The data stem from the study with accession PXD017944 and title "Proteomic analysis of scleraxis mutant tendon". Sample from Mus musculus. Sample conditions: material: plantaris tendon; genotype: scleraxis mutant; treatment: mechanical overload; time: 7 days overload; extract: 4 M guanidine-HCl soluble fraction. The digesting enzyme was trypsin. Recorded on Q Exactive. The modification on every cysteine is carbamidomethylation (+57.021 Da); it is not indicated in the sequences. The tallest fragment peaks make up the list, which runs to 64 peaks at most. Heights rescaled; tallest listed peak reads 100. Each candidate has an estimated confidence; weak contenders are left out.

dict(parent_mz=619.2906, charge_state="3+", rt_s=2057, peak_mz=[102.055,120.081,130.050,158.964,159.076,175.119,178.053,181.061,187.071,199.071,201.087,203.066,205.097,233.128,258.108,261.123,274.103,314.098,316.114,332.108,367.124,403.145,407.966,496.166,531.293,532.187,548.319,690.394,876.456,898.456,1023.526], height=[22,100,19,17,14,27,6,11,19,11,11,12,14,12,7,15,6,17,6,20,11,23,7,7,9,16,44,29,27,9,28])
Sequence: (+42.01)-SSDAEMAVFGEAAPYLR - 99%
Modified residues: acetylation on the N-terminus; Monoisotopic mass: 1854.8458 Da; Mass error: +2.2 ppm; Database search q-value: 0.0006; Order taken from the database: S2-D3, M6-V8, G10-E11, P14-L16
Peaks accounted for:
175.119  y1
548.319  y4
690.394  y6
876.456  y8
1023.526  y9
130.050  b1
332.108  b3
403.145  b4
532.187  b5
531.293  y4-NH3
199.071  b2-H2O
314.098  b3-H2O
102.055  a1
159.076  int(DA-CO)
187.071  int(DA)
201.087  int(AE)
203.066  int(SD)
205.097  int(FG)
233.128  int(PY-CO)
258.108  int(GEA)
261.123  int(PY)
274.103  int(SDA)
316.114  int(DAE)
120.081  immonium F